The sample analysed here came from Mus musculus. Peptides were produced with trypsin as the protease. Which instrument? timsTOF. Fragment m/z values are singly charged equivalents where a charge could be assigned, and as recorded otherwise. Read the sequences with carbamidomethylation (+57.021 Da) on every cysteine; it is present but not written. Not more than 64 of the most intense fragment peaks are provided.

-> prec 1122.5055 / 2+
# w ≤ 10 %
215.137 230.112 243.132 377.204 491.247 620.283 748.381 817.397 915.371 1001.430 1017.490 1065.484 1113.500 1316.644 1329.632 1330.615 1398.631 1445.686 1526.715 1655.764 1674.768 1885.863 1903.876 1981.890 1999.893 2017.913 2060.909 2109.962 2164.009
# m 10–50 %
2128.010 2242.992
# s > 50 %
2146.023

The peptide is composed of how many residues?
The peptide is 18 residues long.

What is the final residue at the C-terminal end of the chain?
It is lysine (K).

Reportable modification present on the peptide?
Yes, it is modified: phosphorylation on S12.

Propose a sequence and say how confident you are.
IETQTQEEVRDS(+79.97)KENTEK - 99%

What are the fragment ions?
377.204 → y3
491.247 → y4
620.283 → y5
748.381 → y6
915.371 → y7
1001.430 → y16^2+
243.132 → b2
1329.632 → b11
817.397 → y7-98
1316.644 → y11-98
1445.686 → y12-98
1674.768 → y14-98
1903.876 → y16-98
1398.631 → b12-98
1526.715 → b13-98
1655.764 → b14-98
1999.893 → b17-98
215.137 → a2
1113.500 → p-18^2+

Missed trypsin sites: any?
n = 2; after R10 and K13.

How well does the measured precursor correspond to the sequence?
m/z calculated: 1122.5050. Resulting error: +0.4 ppm.